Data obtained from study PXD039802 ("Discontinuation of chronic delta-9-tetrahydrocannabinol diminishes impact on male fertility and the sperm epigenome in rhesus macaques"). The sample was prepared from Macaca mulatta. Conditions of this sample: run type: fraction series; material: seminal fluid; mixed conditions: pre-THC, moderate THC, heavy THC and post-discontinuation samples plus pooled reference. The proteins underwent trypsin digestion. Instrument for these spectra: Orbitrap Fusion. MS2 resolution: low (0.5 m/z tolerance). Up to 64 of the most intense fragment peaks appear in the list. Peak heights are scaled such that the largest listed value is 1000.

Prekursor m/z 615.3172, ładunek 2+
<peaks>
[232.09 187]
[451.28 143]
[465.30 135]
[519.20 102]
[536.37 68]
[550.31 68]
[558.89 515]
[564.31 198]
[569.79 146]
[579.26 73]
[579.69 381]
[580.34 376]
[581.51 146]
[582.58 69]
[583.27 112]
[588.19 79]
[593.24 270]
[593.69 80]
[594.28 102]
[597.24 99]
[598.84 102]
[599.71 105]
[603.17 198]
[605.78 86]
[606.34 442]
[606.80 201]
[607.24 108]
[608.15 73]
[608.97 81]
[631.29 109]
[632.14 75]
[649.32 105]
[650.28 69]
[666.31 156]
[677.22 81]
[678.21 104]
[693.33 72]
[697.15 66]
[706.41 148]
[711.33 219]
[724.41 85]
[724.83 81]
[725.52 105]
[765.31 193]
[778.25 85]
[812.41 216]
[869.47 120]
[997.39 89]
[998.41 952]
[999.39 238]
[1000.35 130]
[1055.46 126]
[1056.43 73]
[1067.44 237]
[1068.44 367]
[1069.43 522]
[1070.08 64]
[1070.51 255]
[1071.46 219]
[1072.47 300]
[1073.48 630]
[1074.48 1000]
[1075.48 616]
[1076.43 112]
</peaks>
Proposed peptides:
  (+304.21)-C(+57.02)VFTGEGR	0.99
Mods: a TMTpro tag on the N-terminus and carbamidomethylation on C1 | Elemental formula: C46[13C]7H85N13[15N]2O16S | Mass error: +0.3 ppm | Bond coverage: 7 of 7 | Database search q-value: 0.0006 | Measured neutral mass: 1228.620 Da | Residues the ladder does not order: none
Peak identities: b(6) 998.41 | precursor-H2O²⁺ 606.34 | b(6) iso1 999.39 | b(3) 711.33 | b(4) 812.41 | b(2) 564.31 | y(7) 765.31 | y(2) 232.09 | y(6) 666.31 | b(1) 465.30 | b(7) 1055.46 | b(5) 869.47 | y(5) 519.20 | b(7) iso1 1056.43 | b(3)-H2O 693.33 | a(2) 536.37